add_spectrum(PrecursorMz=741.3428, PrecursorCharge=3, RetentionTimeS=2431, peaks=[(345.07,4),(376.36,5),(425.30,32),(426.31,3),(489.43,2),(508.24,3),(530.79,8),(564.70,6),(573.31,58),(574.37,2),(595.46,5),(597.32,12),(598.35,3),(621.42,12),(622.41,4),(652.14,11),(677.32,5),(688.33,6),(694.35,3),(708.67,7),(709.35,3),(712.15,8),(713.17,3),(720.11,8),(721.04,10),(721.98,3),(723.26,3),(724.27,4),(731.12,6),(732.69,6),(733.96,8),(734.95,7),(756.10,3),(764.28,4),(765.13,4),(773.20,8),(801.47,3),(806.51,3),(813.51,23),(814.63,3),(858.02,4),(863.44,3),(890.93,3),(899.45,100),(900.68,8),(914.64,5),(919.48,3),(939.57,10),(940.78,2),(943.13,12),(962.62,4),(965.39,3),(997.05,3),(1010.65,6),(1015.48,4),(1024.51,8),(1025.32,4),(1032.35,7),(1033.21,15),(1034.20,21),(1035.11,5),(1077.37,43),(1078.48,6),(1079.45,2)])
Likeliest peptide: (tmt)-DYLLC(nem)DYNRDGDSYR
Confidence in the match: confident, 99%
Other candidates: n/a
PTMs: a TMT 6/10/11-plex tag on the N-terminus and N-ethylmaleimide on C5 | Explained intensity: 59% | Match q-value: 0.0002
Interpreted peaks:
425.30  y3
597.32  y5
712.15  y6
573.31  y9++
801.47  y12++
858.02  y13++
939.57  y14++
345.07  b1
508.24  b2
621.42  b3
1077.37  b6
813.51  b10++
899.45  b12++
943.13  b13++
1024.51  b14++
426.31  y3 M+1
598.35  y5 M+1
622.41  b3 M+1
713.17  y6 M+1
1078.48  b6 M+1

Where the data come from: Sample species: Mus musculus. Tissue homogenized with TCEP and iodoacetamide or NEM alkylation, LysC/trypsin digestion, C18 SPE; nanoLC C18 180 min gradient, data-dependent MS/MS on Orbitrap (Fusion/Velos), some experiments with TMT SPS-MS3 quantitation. Digestion: trypsin. Instrument used: LTQ Orbitrap Velos. Fragmentation used: CID. Fragment tolerance: 0.5 m/z.